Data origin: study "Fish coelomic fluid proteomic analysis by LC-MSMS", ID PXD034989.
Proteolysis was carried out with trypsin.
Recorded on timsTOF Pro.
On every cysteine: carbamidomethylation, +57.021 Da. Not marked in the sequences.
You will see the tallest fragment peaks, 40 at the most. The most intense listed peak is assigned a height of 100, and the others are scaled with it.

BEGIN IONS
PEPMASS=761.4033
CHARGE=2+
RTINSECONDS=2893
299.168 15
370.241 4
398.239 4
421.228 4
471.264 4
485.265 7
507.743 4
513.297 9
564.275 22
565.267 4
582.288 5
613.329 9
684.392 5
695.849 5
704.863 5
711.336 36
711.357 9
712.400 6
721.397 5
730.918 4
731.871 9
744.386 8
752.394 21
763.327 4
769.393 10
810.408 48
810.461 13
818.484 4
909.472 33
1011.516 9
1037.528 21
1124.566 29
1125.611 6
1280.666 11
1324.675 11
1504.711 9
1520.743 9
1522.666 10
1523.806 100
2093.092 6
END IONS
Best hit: LQGVSQVVFTSNSR 0.99
Explained intensity: 52%; Bond coverage: 9 of 13; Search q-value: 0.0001; Protein: Complement component c3b, tandem duplicate 2 (LOC116065646, A0A8C9XMR8); Protein positions: 414-427; Measured neutral mass: 1520.792 Da; Stretches of unproven order: T10-R14
Explained peaks: 564.275 (y5), 711.336 (y6 +F), 810.408 (y7 +V), 909.472 (y8 +V), 1037.528 (y9 +Q), 1124.566 (y10 +S), 1280.666 (y12 +GV), 704.863 (y13²⁺ +Q), 299.168 (b3 +LQG), 398.239 (b4 +V), 485.265 (b5 +S), 613.329 (b6 +Q), 712.400 (b7 +V), 695.849 (y13-H2O²⁺), 370.241 (a4), 752.394 (precursor-H2O²⁺)